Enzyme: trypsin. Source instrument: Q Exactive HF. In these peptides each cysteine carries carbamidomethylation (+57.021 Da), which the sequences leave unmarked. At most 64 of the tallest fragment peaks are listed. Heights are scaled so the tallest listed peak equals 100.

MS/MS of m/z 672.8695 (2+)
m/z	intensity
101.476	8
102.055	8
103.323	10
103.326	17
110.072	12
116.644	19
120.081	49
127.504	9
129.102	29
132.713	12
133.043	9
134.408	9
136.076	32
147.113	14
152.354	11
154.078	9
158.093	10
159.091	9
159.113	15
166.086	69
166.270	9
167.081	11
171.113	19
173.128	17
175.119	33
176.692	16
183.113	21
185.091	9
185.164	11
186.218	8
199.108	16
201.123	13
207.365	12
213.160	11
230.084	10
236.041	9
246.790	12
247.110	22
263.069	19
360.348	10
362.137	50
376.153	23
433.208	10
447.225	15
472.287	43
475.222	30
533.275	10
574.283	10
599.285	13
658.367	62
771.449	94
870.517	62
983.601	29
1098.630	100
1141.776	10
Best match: VM[+15.9949]DLVIWPTVR (very high, 99%)
Modifications: oxidation on M2; Chemical formula: C62H101N15O16S; Error: -2.0 ppm; Intensity explained: 59%; Bonds covered: 7 of 10; Neutral mass: 1343.724 Da; Residues whose order the peaks leave open: V1-M2, P8-V10
Peak labels: y1-NH3 at 158.093 | imm(W) at 159.091 | internal PT-CO at 171.113 | internal TV-CO at 173.128 | y1 at 175.119 | b2-CH4SO at 183.113 | internal LV-CO at 185.164 | internal PT at 199.108 | internal TV at 201.123 | internal LV at 213.160 | b2 at 247.110 | internal M[+15.9949]D at 263.069 | b3 at 362.137 | internal M[+15.9949]DL at 376.153 | a4 at 447.225 | y4 at 472.287 | b4 at 475.222 | b5 at 574.283 | y5 at 658.367 | y6 at 771.449 | y7 at 870.517 | y8 at 983.601 | y9 at 1098.630